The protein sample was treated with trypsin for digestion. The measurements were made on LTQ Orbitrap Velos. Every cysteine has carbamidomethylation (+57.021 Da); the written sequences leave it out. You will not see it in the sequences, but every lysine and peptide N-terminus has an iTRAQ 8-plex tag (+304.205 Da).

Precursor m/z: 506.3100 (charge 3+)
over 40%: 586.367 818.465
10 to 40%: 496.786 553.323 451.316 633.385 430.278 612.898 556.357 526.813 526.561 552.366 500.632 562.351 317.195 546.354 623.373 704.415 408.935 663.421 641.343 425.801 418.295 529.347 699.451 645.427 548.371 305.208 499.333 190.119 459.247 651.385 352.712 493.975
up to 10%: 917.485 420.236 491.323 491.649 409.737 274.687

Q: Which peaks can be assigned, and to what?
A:
317.20: y3 +AAR
430.28: y4 +L
529.35: y5 +V
586.37: y6 +G
699.45: y7 +I
562.35: b3 +SGL
633.39: b4 +A
704.42: b5 +A
818.47: b6 +N
500.63: p-NH3 3+

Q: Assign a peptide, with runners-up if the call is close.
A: SGLAANIGVLAAR
Est. probability: 99%

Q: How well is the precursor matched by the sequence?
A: The expected m/z is 506.3086, making the error +2.8 ppm.

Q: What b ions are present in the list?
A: b3, b4, b5 and b6.

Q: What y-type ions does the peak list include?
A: y3, y4, y5, y6 and y7.